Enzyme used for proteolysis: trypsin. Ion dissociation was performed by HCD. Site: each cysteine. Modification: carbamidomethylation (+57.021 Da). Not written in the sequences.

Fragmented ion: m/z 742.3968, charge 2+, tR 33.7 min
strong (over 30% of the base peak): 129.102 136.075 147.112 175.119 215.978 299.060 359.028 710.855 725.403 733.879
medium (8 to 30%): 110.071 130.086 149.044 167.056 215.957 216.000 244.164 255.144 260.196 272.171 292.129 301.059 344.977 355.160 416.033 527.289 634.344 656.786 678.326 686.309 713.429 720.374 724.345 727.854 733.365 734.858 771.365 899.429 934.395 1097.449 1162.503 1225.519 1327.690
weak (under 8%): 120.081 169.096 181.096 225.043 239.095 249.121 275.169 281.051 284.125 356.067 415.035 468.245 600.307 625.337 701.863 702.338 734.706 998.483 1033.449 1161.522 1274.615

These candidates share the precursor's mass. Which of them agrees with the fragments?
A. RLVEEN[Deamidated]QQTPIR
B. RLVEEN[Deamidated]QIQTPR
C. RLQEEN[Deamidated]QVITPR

Option: C; peptide: RLQEEN[Deamidated]QVITPR. Tally of matched b and y ions: 3 for A, 3 for B and 8 for C.

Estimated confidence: probable
Annotation:
733.879,parent-NH3^2
175.119,y1
771.365,b6
713.429,y6
255.144,y2-NH3
272.171,y2
1327.690,y11
899.429,b7
527.289,b4
998.483,b8